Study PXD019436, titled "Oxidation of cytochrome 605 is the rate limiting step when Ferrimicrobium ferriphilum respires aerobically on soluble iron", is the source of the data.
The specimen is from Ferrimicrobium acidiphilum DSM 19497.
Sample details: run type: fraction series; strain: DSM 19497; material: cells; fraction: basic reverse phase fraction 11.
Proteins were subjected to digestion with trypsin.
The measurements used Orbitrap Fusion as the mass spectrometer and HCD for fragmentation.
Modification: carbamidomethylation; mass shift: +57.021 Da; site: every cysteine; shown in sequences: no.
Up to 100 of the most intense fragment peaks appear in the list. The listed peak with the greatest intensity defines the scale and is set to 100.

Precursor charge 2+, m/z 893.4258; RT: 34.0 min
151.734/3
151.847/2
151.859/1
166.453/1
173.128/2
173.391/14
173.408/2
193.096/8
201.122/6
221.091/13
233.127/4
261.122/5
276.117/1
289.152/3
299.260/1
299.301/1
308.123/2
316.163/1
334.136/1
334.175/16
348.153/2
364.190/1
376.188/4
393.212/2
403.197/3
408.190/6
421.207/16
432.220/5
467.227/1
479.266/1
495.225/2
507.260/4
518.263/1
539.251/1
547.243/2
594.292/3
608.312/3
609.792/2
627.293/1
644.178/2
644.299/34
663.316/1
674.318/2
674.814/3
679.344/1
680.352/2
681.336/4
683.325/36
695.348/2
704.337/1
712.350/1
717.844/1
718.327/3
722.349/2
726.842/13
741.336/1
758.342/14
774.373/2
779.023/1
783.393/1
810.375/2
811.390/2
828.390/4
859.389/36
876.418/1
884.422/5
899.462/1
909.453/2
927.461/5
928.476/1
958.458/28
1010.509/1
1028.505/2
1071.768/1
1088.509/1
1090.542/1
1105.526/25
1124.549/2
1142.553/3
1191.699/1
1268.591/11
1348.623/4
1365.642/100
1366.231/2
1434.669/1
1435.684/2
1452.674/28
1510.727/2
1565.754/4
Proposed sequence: GYLSPYFVTNPDRQE
Posterior probability: 99%
Molecular formula: C81H116N20O26
Monoisotopic mass: 1784.8370 Da
Explained intensity: 87%
Bond coverage: 12 of 14
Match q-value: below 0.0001
Organism: Ferrimicrobium acidiphilum
Observed mass: 1784.837 Da
Stretches of unproven order: G1-Y2, Q14-E15
Ions assigned:
173.13 int LS-CO
193.10 a2
201.12 int LS
221.09 b2
233.13 int PY-CO
261.12 int PY
276.12 y2
316.16 b3-H2O
334.18 b3
348.15 int SPY
393.21 a4
403.20 b4-H2O
408.19 int PYF
421.21 b4
432.22 y3
495.23 int SPYF
507.26 int PYFV
518.26 b5
547.24 y4
644.30 y5
663.32 b6-H2O
674.32 y11-H2O^2
674.81 y11-NH3^2
683.33 y11^2
717.84 y12-H2O^2
718.33 y12-NH3^2
722.35 int PYFVTN
726.84 y12^2
758.34 y6
774.37 y13-H2O^2
810.38 b7-H2O
811.39 b14-NH3^2
828.39 b7
859.39 y7
884.42 p-H2O^2
899.46 a8
909.45 b8-H2O
927.46 b8
958.46 y8
1028.51 b9
1088.51 y9-NH3
1105.53 y9
1124.55 b10-H2O
1142.55 b10
1268.59 y10
1348.62 y11-NH3
1365.64 y11
1434.67 y12-H2O
1435.68 y12-H2O isotope
1452.67 y12
1510.73 b13
1565.75 y13